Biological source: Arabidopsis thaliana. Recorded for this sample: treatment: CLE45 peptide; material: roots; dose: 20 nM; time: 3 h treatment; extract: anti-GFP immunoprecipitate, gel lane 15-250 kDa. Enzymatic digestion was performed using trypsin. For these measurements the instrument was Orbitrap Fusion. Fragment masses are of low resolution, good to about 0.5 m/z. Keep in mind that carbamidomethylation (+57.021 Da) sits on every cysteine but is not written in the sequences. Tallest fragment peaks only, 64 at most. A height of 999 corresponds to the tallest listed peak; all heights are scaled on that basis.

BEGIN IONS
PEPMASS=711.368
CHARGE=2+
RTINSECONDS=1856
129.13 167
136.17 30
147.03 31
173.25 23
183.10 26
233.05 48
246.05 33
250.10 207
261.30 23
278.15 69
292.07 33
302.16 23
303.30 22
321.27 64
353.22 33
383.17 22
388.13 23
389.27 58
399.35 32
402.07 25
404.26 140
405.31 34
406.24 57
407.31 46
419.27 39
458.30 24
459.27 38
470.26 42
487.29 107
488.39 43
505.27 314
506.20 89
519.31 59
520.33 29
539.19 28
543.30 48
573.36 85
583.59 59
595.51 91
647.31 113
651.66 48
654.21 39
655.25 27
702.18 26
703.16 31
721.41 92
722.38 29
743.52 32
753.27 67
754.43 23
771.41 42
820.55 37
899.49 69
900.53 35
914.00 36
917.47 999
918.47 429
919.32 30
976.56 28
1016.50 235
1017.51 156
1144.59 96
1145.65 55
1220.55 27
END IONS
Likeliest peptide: NYKVPVSDDGTVK - 0.99
Mods: none | Calculated mass: 1420.7198 Da | Explained intensity: 72% | Bonds covered: 9 of 12
Fragment ions:
- 917.47: y_9
- 918.47: y_9 isotope
- 505.27: b_4
- 1016.50: y_10
- 250.10: a_2
- 129.13: y_1-H2O
- 1017.51: y_10 isotope
- 404.26: y_4
- 487.29: b_4-H2O
- 1144.59: y_11
- 721.41: y_7
- 506.20: b_4 isotope
- 278.15: b_2
- 899.49: y_9-H2O
- 519.31: y_5
- 389.27: b_3-NH3
- 406.24: b_3
- 1145.65: y_11 isotope
- 771.41: b_7-NH3
- 459.27: y_9²⁺
- 820.55: y_8
- 405.31: y_4 isotope
- 246.05: y_2
- 147.03: y_1
- 136.17: Imm-Y
- 722.38: y_7 isotope
- 388.13: b_3-H2O